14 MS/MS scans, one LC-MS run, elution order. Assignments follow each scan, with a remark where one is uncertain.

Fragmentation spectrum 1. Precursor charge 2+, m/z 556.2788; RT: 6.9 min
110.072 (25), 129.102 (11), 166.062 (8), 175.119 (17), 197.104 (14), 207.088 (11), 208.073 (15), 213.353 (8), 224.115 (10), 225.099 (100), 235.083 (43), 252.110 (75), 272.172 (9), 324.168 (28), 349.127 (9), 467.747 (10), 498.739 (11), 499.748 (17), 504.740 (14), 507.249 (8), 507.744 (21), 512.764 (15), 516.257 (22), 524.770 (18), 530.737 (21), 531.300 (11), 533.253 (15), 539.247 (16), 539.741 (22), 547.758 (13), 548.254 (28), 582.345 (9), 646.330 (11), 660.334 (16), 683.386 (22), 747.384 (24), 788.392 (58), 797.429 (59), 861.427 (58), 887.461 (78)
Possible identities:
#1 SHVQEVQER 0.99
Modified residues: none; Precursor mass error: +1.1 ppm; Taxon: Danio rerio; Peptide ends: one end was not made by the enzyme
Assigned peaks: y1 at 175.119, y5 at 660.334, y6 at 788.392, y7 at 887.461, y8++ at 512.764, b2 at 225.099, b3 at 324.168, b2-H2O at 207.088, a2 at 197.104, Imm-H at 110.072

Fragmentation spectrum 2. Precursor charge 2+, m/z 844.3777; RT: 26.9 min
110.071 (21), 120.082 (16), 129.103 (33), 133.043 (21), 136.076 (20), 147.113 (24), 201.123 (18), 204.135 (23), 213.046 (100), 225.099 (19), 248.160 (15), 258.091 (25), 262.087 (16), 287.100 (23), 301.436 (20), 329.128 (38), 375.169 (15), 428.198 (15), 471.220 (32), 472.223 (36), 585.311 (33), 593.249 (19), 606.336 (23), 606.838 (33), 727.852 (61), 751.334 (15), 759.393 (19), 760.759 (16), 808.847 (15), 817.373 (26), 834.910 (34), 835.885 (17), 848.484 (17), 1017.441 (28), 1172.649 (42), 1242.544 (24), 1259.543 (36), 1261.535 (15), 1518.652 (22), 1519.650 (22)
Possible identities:
#1 APC[Carbamidomethyl]VNQAEAGDYYTK picked at isotope +1 0.99
Modified residues: carbamidomethylation on C3; Taxon: Danio rerio
Assigned peaks: y1 at 147.113, y2 at 248.160, y7 at 817.373, y9 at 1017.441, y11 at 1259.543, y13 at 1518.652, b3 at 329.128, b4 at 428.198, y1-H2O at 129.103, y11-NH3 at 1242.544, Imm-C(cam) at 133.043, Imm-Y at 136.076, y13 isotope at 1519.650

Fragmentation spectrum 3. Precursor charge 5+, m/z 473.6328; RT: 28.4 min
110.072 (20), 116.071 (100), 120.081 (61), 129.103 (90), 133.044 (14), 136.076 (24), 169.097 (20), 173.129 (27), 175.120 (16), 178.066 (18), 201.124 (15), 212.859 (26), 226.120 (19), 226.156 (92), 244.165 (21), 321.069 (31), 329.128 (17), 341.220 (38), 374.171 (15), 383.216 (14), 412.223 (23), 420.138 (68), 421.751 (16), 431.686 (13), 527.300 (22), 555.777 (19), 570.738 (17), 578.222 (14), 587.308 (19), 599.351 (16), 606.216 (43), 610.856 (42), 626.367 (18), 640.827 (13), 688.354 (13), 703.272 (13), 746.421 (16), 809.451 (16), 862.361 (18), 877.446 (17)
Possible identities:
#1 [Carbamidomethyl]-IGKNTGSNKPAVFMDC[Carbamidomethyl]GFHAR 0.15
#2 IGKNTGSNK[Carbamidomethyl]PAVFMDC[Carbamidomethyl]GFHAR 0.10
#3 IGK[Carbamidomethyl]NTGSNKPAVFMDC[Carbamidomethyl]GFHAR 0.10
Assigned peaks, assuming the first: y1 at 175.120, y3 at 383.216, y5 at 587.308, y6++ at 374.171, y7 at 862.361, y7++ at 431.686, y9++ at 570.738, Imm-H at 110.072, Imm-F at 120.081, Imm-C(cam) at 133.044

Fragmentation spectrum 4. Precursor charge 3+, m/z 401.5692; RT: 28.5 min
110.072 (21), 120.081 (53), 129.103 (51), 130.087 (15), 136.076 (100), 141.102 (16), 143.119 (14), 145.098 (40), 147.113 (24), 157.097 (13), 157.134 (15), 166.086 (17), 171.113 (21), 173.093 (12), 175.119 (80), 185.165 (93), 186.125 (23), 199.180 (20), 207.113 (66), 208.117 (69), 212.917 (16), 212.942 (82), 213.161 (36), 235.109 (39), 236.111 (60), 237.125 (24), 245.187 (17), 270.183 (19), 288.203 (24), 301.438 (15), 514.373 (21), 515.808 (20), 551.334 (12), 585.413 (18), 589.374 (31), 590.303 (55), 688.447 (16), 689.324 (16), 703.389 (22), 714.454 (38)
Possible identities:
#1 TAMK[Carbamidomethyl]EAILLR 0.60
#2 TAM[Carbamidomethyl]KEAILLR 0.10
Assigned peaks, assuming the first: y1 at 175.119, y2 at 288.203, y4 at 514.373, y5 at 585.413, y6 at 714.454, y8++ at 515.808, y9++ at 551.334, b2 at 173.093, b6 at 689.324, a2 at 145.098

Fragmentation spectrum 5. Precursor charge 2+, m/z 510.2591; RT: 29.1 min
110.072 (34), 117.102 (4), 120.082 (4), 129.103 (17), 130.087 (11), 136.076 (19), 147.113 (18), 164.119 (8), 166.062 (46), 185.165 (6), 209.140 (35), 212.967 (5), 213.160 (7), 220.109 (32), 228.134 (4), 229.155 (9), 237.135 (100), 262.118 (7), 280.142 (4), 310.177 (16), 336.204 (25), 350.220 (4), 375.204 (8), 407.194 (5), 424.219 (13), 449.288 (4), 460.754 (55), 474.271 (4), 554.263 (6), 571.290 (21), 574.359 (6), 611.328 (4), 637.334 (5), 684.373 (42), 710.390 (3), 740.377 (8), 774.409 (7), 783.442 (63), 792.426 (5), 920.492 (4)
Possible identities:
#1 AAHPFWYK 0.40
Assigned peaks: y1 at 147.113, y2 at 310.177, y5 at 740.377, b3 at 280.142, y1-H2O at 129.103, y1-NH3 at 130.087, Imm-H at 110.072, Imm-F at 120.082, Imm-Y at 136.076

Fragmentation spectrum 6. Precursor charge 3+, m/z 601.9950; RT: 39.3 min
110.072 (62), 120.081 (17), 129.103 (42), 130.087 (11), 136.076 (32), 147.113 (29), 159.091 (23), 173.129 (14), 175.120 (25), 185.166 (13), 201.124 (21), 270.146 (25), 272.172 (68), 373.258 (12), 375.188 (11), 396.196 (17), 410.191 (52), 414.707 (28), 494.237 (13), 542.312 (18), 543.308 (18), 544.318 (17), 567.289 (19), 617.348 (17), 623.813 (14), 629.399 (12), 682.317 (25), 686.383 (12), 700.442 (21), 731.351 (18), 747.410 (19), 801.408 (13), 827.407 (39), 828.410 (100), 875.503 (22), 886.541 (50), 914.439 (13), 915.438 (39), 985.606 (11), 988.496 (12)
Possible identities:
#1 SGHETGIHVSVAAVALGAK 0.90
Modified residues: none; Precursor mass error: -0.4 ppm; Taxon: Danio rerio; Peptide ends: one end was not made by the enzyme
Assigned peaks: y1 at 147.113, y7 at 629.399, y8 at 700.442, y10 at 886.541, y11 at 985.606, b7 at 682.317, b8++ at 410.191, b13++ at 623.813, y1-H2O at 129.103, y1-NH3 at 130.087, y2-NH3 at 201.124, b10-H2O++ at 494.237, Imm-H at 110.072

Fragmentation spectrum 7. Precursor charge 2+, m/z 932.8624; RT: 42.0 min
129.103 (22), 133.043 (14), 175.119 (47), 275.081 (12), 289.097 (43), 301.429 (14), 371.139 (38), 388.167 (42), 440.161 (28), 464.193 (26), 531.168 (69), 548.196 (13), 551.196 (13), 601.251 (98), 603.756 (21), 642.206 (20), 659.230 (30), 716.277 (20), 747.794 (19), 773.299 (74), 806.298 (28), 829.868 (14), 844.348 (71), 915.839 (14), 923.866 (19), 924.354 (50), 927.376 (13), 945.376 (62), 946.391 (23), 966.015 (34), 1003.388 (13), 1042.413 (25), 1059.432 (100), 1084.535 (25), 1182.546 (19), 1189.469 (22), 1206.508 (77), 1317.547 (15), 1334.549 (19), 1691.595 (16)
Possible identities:
#1 C[Pyro-carbamidomethyl]LNC[Carbamidomethyl]QFNTAGDHC[Carbamidomethyl]ER 0.70
Assigned peaks: y1 at 175.119, y3 at 464.193, y4 at 601.251, y5 at 716.277, y6 at 773.299, y7 at 844.348, y8 at 945.376, y9 at 1059.432, y10 at 1206.508, y10++ at 603.756, y11 at 1334.549, y12++ at 747.794, b3 at 371.139, b4 at 531.168, b5 at 659.230, b6 at 806.298, y8-H2O at 927.376, y9-NH3 at 1042.413, y10-NH3 at 1189.469, y11-NH3 at 1317.547, b5-NH3 at 642.206, b8-H2O at 1003.388, p-H2O++ at 923.866, p-NH3++ at 924.354, int NC[Carbamidomethyl] at 275.081, int C[Carbamidomethyl]Q at 289.097, int LNC[Carbamidomethyl] at 388.167, Imm-C(cam) at 133.043

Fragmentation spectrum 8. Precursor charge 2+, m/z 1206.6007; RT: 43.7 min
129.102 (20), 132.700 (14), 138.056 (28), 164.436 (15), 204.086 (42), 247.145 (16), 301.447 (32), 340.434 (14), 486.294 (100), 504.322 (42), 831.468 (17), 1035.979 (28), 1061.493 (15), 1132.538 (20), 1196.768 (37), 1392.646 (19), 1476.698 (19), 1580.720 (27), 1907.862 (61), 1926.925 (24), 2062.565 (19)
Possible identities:
#1 KVIYPTESTGQFC[Carbamidomethyl]GQAGTPLEK picked at isotope +1 0.60
Assigned peaks: y4 at 486.294, y13 at 1392.646, y15 at 1580.720, y18 at 1907.862, y19++ at 1035.979, b4 at 504.322, b7 at 831.468, y1-H2O at 129.102, y14-NH3 at 1476.698

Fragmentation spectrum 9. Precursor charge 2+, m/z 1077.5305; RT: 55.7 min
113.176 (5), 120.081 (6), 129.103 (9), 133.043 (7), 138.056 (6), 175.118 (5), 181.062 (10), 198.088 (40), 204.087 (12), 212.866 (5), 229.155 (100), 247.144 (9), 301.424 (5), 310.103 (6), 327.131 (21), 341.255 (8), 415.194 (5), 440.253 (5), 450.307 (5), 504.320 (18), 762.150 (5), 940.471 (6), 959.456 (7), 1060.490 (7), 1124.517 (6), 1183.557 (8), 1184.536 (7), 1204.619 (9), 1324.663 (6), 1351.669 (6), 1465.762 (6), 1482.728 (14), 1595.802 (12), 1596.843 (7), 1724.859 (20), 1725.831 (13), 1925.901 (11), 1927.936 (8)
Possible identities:
#1 KVIYPTESTGQFC[Carbamidomethyl]GQAGTPL 0.90
Modified residues: carbamidomethylation on C13; Precursor mass error: +0.1 ppm; Taxon: Danio rerio; Peptide ends: one end was not made by the enzyme
Assigned peaks: y2 at 229.155, b3 at 341.255, b4 at 504.320, b11 at 1204.619, b12 at 1351.669, b18 at 1925.901, y5-H2O at 440.253, y10-H2O at 1060.490, Imm-F at 120.081, Imm-C(cam) at 133.043

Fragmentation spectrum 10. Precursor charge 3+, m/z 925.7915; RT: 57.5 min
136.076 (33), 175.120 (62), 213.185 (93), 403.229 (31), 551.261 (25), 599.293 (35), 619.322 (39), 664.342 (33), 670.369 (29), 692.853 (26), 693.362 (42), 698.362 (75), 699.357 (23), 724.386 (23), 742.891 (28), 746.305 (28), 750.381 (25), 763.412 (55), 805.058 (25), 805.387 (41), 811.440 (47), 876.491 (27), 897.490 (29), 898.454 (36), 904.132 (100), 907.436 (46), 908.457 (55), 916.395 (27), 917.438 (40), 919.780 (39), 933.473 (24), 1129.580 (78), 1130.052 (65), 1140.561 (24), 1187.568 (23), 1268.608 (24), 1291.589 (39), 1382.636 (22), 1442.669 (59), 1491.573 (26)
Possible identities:
#1 GTTVVRPM[Oxidation]LHEFVNDEKTWDIDR picked at isotope +1 0.80
#2 GTTVVRP[Oxidation]MLHEFVNDEKTWDIDR picked at isotope +1 0.05
Taxon: Danio rerio
Assigned peaks, assuming the first: y1 at 175.120, y3 at 403.229, y6 at 805.387, y7 at 933.473, y10 at 1291.589, b11++ at 619.322, b12++ at 692.853, p-NH3+++ at 919.780

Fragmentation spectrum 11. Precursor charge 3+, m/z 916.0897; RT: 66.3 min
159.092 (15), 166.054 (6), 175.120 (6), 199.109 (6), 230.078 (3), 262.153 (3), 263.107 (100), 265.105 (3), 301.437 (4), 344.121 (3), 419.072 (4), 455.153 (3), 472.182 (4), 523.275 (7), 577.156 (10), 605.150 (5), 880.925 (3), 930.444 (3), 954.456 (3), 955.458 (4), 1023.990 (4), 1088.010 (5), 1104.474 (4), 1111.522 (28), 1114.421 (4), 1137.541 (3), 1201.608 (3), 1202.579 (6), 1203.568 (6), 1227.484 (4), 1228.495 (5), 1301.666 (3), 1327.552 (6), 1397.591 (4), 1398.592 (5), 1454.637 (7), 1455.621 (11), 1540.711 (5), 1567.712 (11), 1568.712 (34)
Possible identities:
#1 NDNQVEWVSDQ[Deamidated]QVFTSAC[Carbamidomethyl]LPNHR picked at isotope +1 0.35
#2 NDNQVEWVSDQQ[Deamidated]VFTSAC[Carbamidomethyl]LPNHR picked at isotope +1 0.35
#3 NDNQVEWVSDQQVFTSAC[Carbamidomethyl]LPNHR picked at isotope +2 0.20
Taxon: Danio rerio
Assigned peaks, assuming the first: y1 at 175.120, y4 at 523.275, y8 at 954.456, y10 at 1202.579, y16++ at 930.444, y18++ at 1088.010, y19++ at 1137.541, b2 at 230.078, b3 at 344.121, b4 at 472.182, b4-NH3 at 455.153, Imm-W at 159.092, y8 isotope at 955.458

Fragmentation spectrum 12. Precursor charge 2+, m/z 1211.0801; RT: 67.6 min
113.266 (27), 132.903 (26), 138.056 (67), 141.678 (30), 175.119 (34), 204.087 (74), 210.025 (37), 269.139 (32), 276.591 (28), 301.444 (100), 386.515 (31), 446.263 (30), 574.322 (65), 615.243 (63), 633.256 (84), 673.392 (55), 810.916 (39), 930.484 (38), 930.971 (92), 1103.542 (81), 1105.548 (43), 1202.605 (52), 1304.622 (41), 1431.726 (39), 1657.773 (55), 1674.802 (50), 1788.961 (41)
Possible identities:
#1 EIENM[Oxidation]IQDQTSEAEIVQAVEK picked at isotope +1 0.90
Modified residues: oxidation on M5; Taxon: Danio rerio
Assigned peaks: y4 at 446.263, y5 at 574.322, y6 at 673.392, y11 at 1202.605, y13 at 1431.726, y15 at 1674.802, b5 at 633.256, y15-NH3 at 1657.773, b5-H2O at 615.243

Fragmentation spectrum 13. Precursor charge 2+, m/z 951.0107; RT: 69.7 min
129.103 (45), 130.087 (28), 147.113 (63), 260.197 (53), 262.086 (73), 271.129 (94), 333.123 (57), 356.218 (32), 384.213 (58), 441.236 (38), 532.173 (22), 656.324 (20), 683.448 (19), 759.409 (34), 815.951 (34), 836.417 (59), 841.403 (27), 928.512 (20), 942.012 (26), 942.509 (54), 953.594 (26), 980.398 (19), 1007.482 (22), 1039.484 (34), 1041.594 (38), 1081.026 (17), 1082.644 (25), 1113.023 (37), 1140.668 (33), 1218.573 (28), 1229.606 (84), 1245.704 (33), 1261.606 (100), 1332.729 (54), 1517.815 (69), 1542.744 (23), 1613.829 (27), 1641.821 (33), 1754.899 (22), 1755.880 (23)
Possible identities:
#1 [Formyl]-IEIGQSYENRPLNVLK 0.90
Modified residues: formylation on the N-terminus; Precursor mass error: +0.7 ppm; Taxon: Danio rerio
Assigned peaks: y1 at 147.113, y2 at 260.197, y6 at 683.448, y8 at 953.594, y9 at 1082.644, y10 at 1245.704, y11 at 1332.729, y13 at 1517.815, y13++ at 759.409, y14++ at 815.951, b2 at 271.129, b3 at 384.213, b4 at 441.236, b6 at 656.324, b10 at 1218.573, b13 at 1542.744, b14 at 1641.821, b15 at 1754.899, y1-H2O at 129.103, y1-NH3 at 130.087, a3 at 356.218, a14 at 1613.829, p-H2O++ at 942.012, p-NH3++ at 942.509

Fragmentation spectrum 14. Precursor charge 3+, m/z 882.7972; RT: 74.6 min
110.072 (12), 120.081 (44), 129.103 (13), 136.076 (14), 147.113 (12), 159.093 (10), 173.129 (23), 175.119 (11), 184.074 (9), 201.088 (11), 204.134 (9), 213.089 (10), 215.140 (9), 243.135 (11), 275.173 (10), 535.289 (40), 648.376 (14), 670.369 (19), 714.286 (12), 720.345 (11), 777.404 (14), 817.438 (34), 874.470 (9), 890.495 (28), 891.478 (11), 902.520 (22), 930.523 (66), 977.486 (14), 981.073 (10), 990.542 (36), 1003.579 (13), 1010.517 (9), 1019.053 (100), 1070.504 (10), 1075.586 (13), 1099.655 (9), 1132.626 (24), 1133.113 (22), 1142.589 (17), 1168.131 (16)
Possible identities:
#1 [Formyl]-GRFPLAFIPDVNC[Carbamidomethyl]QILELPYAGK 0.60
Assigned peaks: y1 at 147.113, y2 at 204.134, y3 at 275.173, y5 at 535.289, y6 at 648.376, y7 at 777.404, y8 at 890.495, y9 at 1003.579, b6 at 670.369, b7 at 817.438, b8 at 930.523, b10 at 1142.589, y1-H2O at 129.103, int PD at 213.089, int LE-CO at 215.140, int LE at 243.135, int PDVNC[Carbamidomethyl]Q at 714.286, Imm-F at 120.081, Imm-Y at 136.076

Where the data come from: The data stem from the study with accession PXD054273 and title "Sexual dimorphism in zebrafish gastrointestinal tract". The analysed material came from Danio rerio. Sample conditions: material: gastrointestinal tract. The proteins had been digested by trypsin. MS/MS on Q Exactive HF, fragmentation by HCD.